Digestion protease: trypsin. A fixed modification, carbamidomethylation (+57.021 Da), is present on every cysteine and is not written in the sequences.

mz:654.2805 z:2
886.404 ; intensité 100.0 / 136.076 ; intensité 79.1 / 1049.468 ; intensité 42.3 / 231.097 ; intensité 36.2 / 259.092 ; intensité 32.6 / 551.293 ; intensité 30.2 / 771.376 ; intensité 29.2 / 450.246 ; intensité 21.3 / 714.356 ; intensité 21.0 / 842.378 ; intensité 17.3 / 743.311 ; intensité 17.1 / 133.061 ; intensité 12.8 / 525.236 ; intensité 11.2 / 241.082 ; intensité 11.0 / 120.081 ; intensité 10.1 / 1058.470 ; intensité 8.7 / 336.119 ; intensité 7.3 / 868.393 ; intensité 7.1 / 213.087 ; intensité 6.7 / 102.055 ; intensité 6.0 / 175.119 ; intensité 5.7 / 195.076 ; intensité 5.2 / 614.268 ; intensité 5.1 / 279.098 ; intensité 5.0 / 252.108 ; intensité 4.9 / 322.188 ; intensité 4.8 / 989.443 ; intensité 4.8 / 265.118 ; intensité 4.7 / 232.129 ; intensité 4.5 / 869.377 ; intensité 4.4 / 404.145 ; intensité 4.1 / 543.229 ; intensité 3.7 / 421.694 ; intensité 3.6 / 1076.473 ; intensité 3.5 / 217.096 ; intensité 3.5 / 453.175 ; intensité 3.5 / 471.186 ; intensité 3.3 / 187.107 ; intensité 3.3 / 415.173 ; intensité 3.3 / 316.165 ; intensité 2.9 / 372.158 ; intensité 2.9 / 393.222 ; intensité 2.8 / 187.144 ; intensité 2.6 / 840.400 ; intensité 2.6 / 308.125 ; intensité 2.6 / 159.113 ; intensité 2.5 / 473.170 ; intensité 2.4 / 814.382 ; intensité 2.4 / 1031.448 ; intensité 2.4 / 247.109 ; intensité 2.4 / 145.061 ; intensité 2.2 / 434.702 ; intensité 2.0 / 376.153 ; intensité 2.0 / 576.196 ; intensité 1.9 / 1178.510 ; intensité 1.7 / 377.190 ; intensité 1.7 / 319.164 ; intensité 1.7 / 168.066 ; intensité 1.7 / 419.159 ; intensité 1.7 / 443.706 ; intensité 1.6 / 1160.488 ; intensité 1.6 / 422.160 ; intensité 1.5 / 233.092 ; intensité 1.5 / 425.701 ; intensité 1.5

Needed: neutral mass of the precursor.
Mass (neutral) 1306.546 Da, computed as (m/z − 1.00728) × 2.

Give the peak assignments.
a1: 102.055
imm F: 120.081
imm Y: 136.076
y1: 175.119
a2: 231.097
b2-18: 241.082
int YT-18: 247.109
b2: 259.092
int YT: 265.118
int YN(deam): 279.098
y2: 322.188
int YN(deam)G: 336.119
y7-18^2+: 377.190
y3: 393.222
b3-18: 404.145
b3: 422.160
y8-18^2+: 434.702
y8^2+: 443.706
y4: 450.246
y9^2+: 525.236
y5: 551.293
b5-18: 576.196
y6: 714.356
y7: 771.376
y8-18: 868.393
y8-17: 869.377
y8: 886.404
y9-18: 1031.448
y9: 1049.468
y10: 1178.510

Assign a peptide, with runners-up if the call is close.
EEYN(deam)GYTGAFR
Confidence in the match: 99%

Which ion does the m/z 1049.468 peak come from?
The ion observed at m/z 1049.468 is y9. It represents the last 9 residues (YNGYTGAFR), charge 1+.

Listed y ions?
y1, y2, y3, y4, y5, y6, y7, y8, y9 and y10.